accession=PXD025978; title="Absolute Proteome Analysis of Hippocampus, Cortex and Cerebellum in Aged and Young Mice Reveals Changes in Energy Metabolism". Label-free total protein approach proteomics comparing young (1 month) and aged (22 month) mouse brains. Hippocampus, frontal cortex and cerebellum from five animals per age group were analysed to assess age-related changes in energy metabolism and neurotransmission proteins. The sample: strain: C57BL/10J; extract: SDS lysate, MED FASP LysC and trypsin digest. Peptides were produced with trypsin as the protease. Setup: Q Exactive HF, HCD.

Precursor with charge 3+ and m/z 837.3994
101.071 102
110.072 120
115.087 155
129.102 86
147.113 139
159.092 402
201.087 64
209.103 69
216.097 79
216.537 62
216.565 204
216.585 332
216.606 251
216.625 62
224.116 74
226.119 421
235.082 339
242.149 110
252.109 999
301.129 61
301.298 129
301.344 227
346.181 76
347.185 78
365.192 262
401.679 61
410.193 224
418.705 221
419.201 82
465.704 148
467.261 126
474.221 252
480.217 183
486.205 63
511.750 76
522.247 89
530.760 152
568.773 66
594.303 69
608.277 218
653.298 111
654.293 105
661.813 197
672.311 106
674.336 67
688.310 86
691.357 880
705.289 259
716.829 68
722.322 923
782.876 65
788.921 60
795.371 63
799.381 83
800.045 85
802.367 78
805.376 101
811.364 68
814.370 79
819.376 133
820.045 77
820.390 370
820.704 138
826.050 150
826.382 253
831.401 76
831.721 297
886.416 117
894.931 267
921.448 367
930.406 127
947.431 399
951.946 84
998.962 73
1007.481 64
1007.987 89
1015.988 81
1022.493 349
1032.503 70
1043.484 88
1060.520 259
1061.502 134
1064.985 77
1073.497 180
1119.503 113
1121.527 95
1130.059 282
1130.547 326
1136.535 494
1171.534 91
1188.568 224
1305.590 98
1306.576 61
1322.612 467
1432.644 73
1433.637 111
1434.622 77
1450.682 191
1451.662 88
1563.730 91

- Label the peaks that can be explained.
  252.11 b2; 722.32 b6; 691.36 y6; 1136.54 y10; 1322.61 y11; 226.12 internal PQ; 159.09 imm. W; 947.43 b8; 820.39 y7; 921.45 y8; 1022.49 y9; 235.08 b2-NH3; 831.72 p-NH3^3; 1130.06 y19^2; 894.93 y15^2; 365.19 b3; 705.29 b6-NH3; 1060.52 b9; 474.22 b8^2; 1188.57 b10; 410.19 b7^2; 608.28 b5; 661.81 y11^2; 1450.68 y12; 480.22 b4; 1073.50 y18^2; 530.76 b9^2; 465.70 b8-NH3^2; 147.11 y1; 819.38 b7; 930.41 b8-NH3; 467.26 internal PQLQ; 110.07 imm. H; 886.42 y15-NH3^2; 1119.50 y10-NH3; 653.30 y11-NH3^2; 1433.64 y12-NH3; 242.15 internal QL; 101.07 imm. Q; 1305.59 y11-NH3; 1121.53 y19-NH3^2; 1563.73 y13; 1171.53 b10-NH3; 1007.99 y17-NH3^2+i; 522.25 b9-NH3^2; 1043.48 b9-NH3; 129.10 y1-H2O; 951.95 y16^2; 799.38 y20^3; 1015.99 y17^2; 216.10 internal NT; 347.19 b3-H2O; 1064.99 y18-NH3^2; 831.40 p-H2O^3; 511.75 y9^2; 346.18 y6^2; 224.12 a2; 1432.64 y12-H2O; 594.30 y5; 716.83 y12-H2O^2; 674.34 y6-NH3; 568.77 y10^2; 1007.48 y17-NH3^2; 795.37 b13^2; 401.68 b7-NH3^2; 301.13 internal WN

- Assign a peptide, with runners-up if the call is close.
  NHLDQNPQLQWNTTEPSRTCK, probability 99%